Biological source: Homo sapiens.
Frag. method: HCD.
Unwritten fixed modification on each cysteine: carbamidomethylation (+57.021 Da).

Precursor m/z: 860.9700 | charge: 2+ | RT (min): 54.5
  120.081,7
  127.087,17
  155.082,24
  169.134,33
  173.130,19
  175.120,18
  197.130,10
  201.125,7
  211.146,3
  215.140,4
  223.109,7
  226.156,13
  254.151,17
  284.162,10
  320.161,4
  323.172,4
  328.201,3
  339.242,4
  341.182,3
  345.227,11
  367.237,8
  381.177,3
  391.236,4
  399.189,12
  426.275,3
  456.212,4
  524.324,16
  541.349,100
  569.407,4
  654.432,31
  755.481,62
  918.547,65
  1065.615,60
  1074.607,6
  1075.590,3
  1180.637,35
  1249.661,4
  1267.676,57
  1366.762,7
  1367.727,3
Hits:
* SLGPVSDFYTLPVGIR	high, 99%
PTMs: none
Precursor error: +3.4 ppm
Backbone bonds with an ion: 10 of 15
Taxon: Homo sapiens
Measured neutral mass: 1719.925 Da
Ions assigned: 175.12 [y1] | 345.23 [y3] | 541.35 [y5] | 654.43 [y6] | 755.48 [y7] | 918.55 [y8] | 1065.62 [y9] | 1180.64 [y10] | 1267.68 [y11] | 201.13 [b2] | 328.20 [y3-NH3] | 524.32 [y5-NH3] | 1249.66 [y11-H2O] | 173.13 [a2] | 127.09 [int GP-CO] | 155.08 [int GP] | 169.13 [int PV-CO] | 197.13 [int PV] | 211.15 [int LP] | 215.14 [int TL] | 254.15 [int GPV] | 284.16 [int PVS] | 341.18 [int GPVS] | 367.24 [int LGPV] | 399.19 [int PVSD] | 120.08 [immonium F]